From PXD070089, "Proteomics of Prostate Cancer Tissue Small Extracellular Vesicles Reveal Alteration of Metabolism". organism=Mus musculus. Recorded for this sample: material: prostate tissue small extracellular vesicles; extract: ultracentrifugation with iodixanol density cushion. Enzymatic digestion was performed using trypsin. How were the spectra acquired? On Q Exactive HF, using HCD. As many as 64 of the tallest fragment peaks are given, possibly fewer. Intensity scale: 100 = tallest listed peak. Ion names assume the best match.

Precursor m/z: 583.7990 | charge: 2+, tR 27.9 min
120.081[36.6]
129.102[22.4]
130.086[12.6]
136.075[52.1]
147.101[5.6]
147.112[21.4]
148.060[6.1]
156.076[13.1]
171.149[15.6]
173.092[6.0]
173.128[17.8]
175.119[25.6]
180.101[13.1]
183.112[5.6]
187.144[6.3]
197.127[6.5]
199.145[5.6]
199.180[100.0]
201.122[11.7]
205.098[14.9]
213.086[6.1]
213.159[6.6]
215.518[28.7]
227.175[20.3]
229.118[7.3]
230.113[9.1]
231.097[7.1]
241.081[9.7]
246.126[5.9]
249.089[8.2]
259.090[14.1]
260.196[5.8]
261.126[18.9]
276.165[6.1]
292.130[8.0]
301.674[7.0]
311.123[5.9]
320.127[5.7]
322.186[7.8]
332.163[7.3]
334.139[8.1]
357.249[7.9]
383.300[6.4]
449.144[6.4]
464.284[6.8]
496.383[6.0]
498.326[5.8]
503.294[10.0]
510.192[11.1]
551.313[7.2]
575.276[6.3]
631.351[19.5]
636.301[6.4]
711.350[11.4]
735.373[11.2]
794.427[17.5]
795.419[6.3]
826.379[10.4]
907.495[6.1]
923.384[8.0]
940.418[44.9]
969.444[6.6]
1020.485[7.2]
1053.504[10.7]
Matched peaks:
m/z 120.081: immonium F
m/z 129.102: y1-H2O
m/z 130.086: y1-NH3
m/z 147.112: y1
m/z 199.180: a2
m/z 227.175: b2
m/z 260.196: y2
m/z 276.165: y5++
m/z 292.130: int. SGF
m/z 464.284: y4
m/z 551.313: y5
m/z 575.276: prec-NH3++
m/z 711.350: y6
m/z 826.379: y7
m/z 923.384: y8-NH3
m/z 940.418: y8
m/z 1020.485: b9
m/z 1053.504: y9
Top hit: IINDC(+57.02)SGFIK, probability 0.99
Modifications: carbamidomethylation on C5 | Chemical formula: C51H83N13O16S | Mass error: +2.8 ppm | Explained intensity: 41% | Backbone bonds with an ion: 8 of 9 | Observed mass: 1165.583 Da | Termini: one end was not made by the enzyme